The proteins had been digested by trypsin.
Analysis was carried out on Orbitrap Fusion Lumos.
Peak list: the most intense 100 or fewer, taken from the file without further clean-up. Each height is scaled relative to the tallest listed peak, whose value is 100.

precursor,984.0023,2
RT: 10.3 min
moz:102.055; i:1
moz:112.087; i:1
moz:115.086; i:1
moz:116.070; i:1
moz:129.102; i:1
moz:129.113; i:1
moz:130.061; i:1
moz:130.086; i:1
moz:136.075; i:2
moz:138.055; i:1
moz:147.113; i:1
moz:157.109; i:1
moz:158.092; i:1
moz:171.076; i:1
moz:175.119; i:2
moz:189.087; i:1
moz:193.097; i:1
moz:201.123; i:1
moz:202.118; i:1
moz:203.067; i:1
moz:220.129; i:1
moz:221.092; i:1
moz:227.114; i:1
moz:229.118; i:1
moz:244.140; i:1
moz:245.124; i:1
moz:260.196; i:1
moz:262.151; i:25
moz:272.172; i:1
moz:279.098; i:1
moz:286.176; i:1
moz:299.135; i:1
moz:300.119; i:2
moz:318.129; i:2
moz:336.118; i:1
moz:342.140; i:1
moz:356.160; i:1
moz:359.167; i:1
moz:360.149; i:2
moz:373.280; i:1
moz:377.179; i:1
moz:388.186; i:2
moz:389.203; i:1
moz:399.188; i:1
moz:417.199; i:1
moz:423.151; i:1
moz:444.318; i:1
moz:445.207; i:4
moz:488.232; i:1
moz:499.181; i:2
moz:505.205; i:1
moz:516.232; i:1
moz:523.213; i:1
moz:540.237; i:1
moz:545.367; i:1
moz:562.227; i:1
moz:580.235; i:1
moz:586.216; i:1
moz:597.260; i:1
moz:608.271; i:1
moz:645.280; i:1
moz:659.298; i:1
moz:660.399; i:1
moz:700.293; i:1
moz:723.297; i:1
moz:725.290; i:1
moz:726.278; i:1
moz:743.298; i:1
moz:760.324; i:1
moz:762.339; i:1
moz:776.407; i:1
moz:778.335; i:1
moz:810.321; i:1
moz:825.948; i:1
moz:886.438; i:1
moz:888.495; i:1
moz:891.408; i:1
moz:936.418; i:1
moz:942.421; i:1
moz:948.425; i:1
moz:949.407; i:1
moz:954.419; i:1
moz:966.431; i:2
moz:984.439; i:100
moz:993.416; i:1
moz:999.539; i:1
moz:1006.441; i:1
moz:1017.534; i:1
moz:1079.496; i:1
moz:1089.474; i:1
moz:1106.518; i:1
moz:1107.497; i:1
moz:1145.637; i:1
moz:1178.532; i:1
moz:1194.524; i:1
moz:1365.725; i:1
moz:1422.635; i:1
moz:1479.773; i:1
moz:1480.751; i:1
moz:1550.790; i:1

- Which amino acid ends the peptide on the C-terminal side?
  Lysine (K)

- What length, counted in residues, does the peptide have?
  18 residues in total.

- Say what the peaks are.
  y1 +K	147.113
y2 +L	260.196
y3 +L	373.280
y4 +A	444.318
y5 +T	545.367
y6 +D	660.399
y8 +DI	888.495
y9 +E	1017.534
y10 +K	1145.637
y12 +GY	1365.725
y13 +N	1479.773
y14 +A	1550.790
b2 +ST	189.087
b3 +E	318.129
b4 +V	417.199
b5 +A	488.232
b7 +NG	659.298
b10 +YKE	1079.496
b11 +D	1194.524
b13 +ID	1422.635
b14++ +T	762.339
y1-H2O	129.102
y1-NH3	130.086
y9-H2O	999.539
b2-H2O	171.076
b3-H2O	300.119
b4-H2O	399.188
a4	389.203
internal-TAL	286.176
immonium E	102.055
immonium Y	136.075

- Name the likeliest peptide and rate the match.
  STEVANGYKEDIDTALLK
Posterior probability: 0.99
Lower-ranked matches: -

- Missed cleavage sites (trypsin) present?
  Yes, 1; the enzyme did not cut after K9.

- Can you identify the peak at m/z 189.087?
  Peak at m/z 189.087, assigned b2: the first 2 residues (ST), charge 1+.

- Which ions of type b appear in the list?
  b2, b3, b4, b5, b7, b10, b11, b13 and b14.

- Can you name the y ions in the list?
  y1, y2, y3, y4, y5, y6, y8, y9, y10, y12, y13 and y14.